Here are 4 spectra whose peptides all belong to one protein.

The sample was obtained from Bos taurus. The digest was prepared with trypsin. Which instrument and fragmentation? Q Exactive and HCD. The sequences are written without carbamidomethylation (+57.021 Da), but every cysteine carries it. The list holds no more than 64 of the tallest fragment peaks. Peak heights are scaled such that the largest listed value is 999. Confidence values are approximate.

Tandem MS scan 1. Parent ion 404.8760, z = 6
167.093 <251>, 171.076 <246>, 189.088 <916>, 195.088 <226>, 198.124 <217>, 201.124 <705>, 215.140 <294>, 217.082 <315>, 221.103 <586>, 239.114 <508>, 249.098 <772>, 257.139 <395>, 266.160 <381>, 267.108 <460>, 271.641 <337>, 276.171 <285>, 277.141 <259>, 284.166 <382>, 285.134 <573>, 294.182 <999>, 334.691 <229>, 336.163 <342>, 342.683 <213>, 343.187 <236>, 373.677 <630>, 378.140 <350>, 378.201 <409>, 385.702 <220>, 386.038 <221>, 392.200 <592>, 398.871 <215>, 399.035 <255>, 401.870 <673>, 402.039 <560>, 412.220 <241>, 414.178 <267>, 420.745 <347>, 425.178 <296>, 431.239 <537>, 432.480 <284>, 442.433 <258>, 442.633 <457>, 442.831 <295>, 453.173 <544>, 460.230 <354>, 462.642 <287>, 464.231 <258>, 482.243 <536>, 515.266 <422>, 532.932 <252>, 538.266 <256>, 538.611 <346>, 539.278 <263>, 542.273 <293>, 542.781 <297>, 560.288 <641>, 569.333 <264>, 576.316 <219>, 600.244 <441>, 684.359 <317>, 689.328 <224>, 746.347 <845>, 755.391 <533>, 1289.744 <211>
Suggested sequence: DTHKSEIAHRFKDLGEEHFK (99%)
Fragment matches: y2 294.182 | y3 431.239 | y4 560.288 | y5 689.328 | y6 746.347 | y6(2+) 373.677 | y13(3+) 538.611 | y14(3+) 576.316 | y19(6+) 385.702 | b2 217.082 | b4 482.243 | b5(2+) 285.134 | y2-18 276.171 | y4-18 542.273 | y4-18(2+) 271.641 | y5-18(2+) 336.163 | y9-18(2+) 542.781 | b4-18 464.231 | a2 189.088 | parent-18(6+) 401.870 | parent-17(6+) 402.039 | EHF internal 414.178 | GEEH internal 453.173 | HRFK internal 569.333

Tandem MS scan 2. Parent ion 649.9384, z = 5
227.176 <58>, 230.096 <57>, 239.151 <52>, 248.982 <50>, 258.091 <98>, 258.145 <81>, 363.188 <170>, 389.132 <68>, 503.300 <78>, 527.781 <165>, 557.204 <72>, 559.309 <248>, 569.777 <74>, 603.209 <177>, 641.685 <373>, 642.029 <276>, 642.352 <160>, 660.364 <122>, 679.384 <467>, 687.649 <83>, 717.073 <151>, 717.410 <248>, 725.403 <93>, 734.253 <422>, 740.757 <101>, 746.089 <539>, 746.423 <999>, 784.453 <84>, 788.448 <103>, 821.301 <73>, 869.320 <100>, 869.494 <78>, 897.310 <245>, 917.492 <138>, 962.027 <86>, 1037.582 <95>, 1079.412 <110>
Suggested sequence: MPCTEDYLSLILNRLCVLHEKTPVSEK (99%)
Fragment matches: y3 363.188 | y5 559.309 | y6 660.364 | y7 788.448 | y8 917.492 | y9(2+) 527.781 | y16(2+) 962.027 | y16(3+) 641.685 | y17(3+) 679.384 | y18(3+) 717.073 | y19(3+) 746.089 | b3 389.132 | b6 734.253 | b7 897.310 | y2-18 258.145 | y6-18 642.352 | b9-18 1079.412 | a7 869.320 | LI internal 227.176 | PC-28 internal 230.096 | PC internal 258.091 | PCTED internal 603.209 | y18(3+) iso1 717.410 | y19(3+) iso1 746.423

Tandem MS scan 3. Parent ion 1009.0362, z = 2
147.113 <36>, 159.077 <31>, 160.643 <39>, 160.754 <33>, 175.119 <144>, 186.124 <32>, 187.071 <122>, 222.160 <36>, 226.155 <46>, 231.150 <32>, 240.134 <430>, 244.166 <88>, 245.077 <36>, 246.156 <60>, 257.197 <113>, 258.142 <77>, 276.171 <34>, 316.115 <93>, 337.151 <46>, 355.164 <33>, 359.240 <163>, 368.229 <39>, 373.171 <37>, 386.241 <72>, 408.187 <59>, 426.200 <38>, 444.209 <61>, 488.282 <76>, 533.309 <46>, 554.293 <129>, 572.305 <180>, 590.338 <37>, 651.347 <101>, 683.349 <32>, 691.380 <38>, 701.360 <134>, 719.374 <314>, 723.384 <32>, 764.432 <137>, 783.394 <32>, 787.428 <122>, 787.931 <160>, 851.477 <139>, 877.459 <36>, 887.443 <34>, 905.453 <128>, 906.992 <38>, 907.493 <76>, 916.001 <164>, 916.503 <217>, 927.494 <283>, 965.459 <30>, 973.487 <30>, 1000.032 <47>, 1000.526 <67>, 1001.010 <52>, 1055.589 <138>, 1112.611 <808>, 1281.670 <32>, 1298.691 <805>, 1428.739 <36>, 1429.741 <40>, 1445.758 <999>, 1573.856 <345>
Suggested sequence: ADEKKFWGKYLYEIAR (99%)
Fragment matches: y1 175.119 | y2 246.156 | y3 359.240 | y4 488.282 | y5 651.347 | y6 764.432 | y7 927.494 | y8 1055.589 | y9 1112.611 | y10 1298.691 | y11 1445.758 | y11(2+) 723.384 | y12 1573.856 | y12(2+) 787.428 | y13(2+) 851.477 | y14(2+) 916.001 | b2 187.071 | b3 316.115 | b4 444.209 | b5 572.305 | b6 719.374 | b7 905.453 | y10-17 1281.670 | y11-17 1428.739 | y14-18(2+) 906.992 | y14-17(2+) 907.493 | b4-18 426.200 | b5-18 554.293 | b6-18 701.360 | b7-18 887.443 | b14-18(2+) 877.459 | a2 159.077 | a6 691.380 | parent-18(2+) 1000.032 | parent-17(2+) 1000.526 | GK internal 186.124 | DE internal 245.077 | KK internal 257.197 | KF internal 276.171 | DEK-18 internal 355.164 | EKK-18 internal 368.229 | DEK internal 373.171 | EKK internal 386.241 | EKKF internal 533.309 | y12(2+) iso1 787.931 | y14(2+) iso1 916.503 | y11-17 iso1 1429.741

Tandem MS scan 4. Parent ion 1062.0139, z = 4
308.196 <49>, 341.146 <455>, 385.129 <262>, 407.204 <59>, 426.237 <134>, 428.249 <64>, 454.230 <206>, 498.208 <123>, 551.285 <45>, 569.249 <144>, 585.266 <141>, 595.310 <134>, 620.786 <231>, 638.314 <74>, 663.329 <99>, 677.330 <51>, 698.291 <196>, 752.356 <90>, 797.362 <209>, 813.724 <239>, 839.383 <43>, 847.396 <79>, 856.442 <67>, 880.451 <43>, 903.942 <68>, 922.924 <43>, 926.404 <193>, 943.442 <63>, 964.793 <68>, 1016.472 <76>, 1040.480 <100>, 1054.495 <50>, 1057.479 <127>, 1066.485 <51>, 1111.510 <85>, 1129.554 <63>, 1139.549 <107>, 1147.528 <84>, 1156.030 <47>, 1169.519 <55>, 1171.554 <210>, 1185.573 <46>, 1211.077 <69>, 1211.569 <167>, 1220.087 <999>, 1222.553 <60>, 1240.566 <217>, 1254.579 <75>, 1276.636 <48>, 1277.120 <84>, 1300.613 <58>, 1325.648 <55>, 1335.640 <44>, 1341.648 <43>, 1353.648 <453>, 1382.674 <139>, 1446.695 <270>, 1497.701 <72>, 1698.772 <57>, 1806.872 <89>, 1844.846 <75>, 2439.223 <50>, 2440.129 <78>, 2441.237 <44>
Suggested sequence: SHCIAEVEKDAIPENLPPLTADFAEDKDVCKNYQEAK (99%)
Fragment matches: y5 638.314 | y6 752.356 | y7 880.451 | y8 1040.480 | y9 1139.549 | y10 1254.579 | y11 1382.674 | y12 1497.701 | y15 1844.846 | y15(2+) 922.924 | y18(2+) 1066.485 | y20(2+) 1171.554 | y21(2+) 1220.087 | y21(3+) 813.724 | y22(2+) 1276.636 | y25(2+) 1446.695 | y25(3+) 964.793 | b3 385.129 | b4 498.208 | b5 569.249 | b6 698.291 | b7 797.362 | b8 926.404 | b9 1054.495 | b10 1169.519 | b10(2+) 585.266 | b11 1240.566 | b11(2+) 620.786 | b12 1353.648 | b12(2+) 677.330 | b15(2+) 847.396 | b16 1806.872 | b16(2+) 903.942 | y18-18(2+) 1057.479 | y21-18(2+) 1211.077 | y21-17(2+) 1211.569 | b11-18 1222.553 | b12-18 1335.640 | a12 1325.648 | LPP internal 308.196 | PEN internal 341.146 | KDAI internal 428.249 | IPEN internal 454.230 | PENLP internal 551.285 | PPLTAD internal 595.310

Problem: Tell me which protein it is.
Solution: Albumin (ALB, P02769).

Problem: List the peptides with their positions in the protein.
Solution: DTHKSEIAHRFKDLGEEHFK (25-44), ADEKKFWGKYLYEIAR (152-167), SHCIAEVEKDAIPENLPPLTADFAEDKDVCKNYQEAK (310-346), MPCTEDYLSLILNRLCVLHEKTPVSEK (469-495).

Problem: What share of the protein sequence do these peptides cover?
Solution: Coverage = 100/607 residues = 16%.